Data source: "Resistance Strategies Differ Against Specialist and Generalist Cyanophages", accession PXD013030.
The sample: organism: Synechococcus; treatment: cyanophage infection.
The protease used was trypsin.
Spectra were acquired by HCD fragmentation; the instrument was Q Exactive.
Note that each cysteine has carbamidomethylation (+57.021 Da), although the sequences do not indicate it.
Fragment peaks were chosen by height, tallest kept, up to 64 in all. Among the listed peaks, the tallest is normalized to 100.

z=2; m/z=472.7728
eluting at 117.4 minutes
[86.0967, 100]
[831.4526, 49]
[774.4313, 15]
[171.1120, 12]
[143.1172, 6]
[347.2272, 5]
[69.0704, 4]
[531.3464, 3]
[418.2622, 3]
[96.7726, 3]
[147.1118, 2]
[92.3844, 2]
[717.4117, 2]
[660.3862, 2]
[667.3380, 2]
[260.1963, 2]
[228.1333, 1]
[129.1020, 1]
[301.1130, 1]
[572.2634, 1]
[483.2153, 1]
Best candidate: IGGGELASLK (99%)
Elemental formula: C41H73N11O14
Calculated mass: 943.5338 Da
Precursor error: -3.0 ppm
Matched intensity: 95%
Backbone bonds with an ion: 9 of 9
Measured neutral mass: 943.531 Da
Termini: one end was not made by the enzyme
Order not fixed by the main ion series: none
Interpreted peaks: imm. L/I 86.0967, y(1)-H2O 129.1020, a(2) 143.1172, y(1) 147.1118, b(2) 171.1120, b(3) 228.1333, y(2) 260.1963, internal-GGGE 301.1130, y(3) 347.2272, y(4) 418.2622, y(5) 531.3464, y(6) 660.3862, b(8)-H2O 667.3380, y(7) 717.4117, y(8) 774.4313, y(9) 831.4526